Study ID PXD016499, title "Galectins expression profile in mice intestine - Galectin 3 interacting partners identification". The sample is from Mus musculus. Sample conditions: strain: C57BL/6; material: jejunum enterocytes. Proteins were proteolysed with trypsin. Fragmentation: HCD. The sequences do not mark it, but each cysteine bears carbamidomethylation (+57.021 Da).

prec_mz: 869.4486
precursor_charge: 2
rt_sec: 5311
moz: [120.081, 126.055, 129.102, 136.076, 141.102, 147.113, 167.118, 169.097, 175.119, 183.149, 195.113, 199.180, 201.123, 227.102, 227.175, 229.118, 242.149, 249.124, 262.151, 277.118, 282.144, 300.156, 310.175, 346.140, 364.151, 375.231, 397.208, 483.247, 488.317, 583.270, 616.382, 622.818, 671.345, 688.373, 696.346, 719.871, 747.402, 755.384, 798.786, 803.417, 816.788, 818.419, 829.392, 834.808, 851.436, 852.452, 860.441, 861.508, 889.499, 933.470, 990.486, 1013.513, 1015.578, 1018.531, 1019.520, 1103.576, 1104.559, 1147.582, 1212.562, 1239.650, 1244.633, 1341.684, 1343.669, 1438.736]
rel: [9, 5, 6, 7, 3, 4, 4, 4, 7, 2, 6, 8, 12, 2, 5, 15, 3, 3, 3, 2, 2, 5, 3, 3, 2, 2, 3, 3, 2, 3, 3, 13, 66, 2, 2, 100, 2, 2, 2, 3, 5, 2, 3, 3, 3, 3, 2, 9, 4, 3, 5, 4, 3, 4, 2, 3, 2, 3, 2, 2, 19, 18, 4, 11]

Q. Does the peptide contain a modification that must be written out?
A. No, none.

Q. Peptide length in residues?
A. Its length is 15 residues.

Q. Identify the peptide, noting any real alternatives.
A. DLAPPPEECLQLISR [very strong]

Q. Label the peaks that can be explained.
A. int. AP-CO at 141.102; int. PP-CO at 167.118; int. AP at 169.097; y1 at 175.119; int. PP at 195.113; int. LI-CO at 199.180; a2 at 201.123; int. PE at 227.102; int. LI at 227.175; b2 at 229.118; int. LQ at 242.149; y2 at 262.151; b3-H2O at 282.144; b3 at 300.156; y3 at 375.231; b4 at 397.208; y4 at 488.317; y5 at 616.382; y10++ at 622.818; y11++ at 671.345; y12++ at 719.871; y13++ at 755.384; y14-NH3++ at 803.417; parent-H2O++ at 860.441; y7 at 889.499; y8 at 1018.531; y9 at 1147.582; y10 at 1244.633; y11 at 1341.684; y12 at 1438.736